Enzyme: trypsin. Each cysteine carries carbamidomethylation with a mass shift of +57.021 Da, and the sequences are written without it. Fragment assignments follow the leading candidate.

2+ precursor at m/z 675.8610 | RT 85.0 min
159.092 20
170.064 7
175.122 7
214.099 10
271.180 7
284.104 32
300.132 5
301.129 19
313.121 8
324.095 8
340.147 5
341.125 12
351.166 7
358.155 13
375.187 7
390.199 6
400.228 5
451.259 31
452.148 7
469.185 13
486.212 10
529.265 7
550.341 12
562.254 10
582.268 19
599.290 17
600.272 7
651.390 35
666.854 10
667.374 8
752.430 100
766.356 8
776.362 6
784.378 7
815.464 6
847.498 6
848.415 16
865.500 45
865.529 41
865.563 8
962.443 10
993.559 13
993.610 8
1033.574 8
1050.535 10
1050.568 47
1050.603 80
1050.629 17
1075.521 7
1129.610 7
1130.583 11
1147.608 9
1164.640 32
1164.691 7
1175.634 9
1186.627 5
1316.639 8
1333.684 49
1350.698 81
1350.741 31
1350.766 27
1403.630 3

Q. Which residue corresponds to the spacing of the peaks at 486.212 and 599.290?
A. A gap of 113.078 fits leucine or isoleucine (L/I), residue mass 113.084.

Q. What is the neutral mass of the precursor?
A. Taking the proton mass 1.00728 off the m/z and then multiplying by 2 gives 1349.707 Da.

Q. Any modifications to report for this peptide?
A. No, none to report.

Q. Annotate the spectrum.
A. [(451.259, "y3 +YIR"), (550.341, "y4 +V"), (651.390, "y5 +T"), (752.430, "y6 +T"), (865.500, "y7 +I"), (993.559, "y8 +Q"), (1050.603, "y9 +G"), (1164.640, "y10 +N"), (301.129, "b2 +WN"), (358.155, "b3 +G"), (486.212, "b4 +Q"), (599.290, "b5 +I"), (271.180, "y2-NH3"), (847.498, "y7-H2O"), (1033.574, "y9-NH3"), (1147.608, "y10-NH3"), (284.104, "b2-NH3"), (340.147, "b3-H2O"), (341.125, "b3-NH3"), (469.185, "b4-NH3"), (582.268, "b5-NH3"), (784.378, "b7-NH3"), (666.854, "precursor-H2O++"), (300.132, "internal NGQ"), (159.092, "imm W")]

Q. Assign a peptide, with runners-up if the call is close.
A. WNGQITTVYIR (prob. 0.99)

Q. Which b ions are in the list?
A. b2, b3, b4 and b5.

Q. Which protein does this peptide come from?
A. Otoferlin (D915_003628, A0A4E0S279), residues 834 to 844.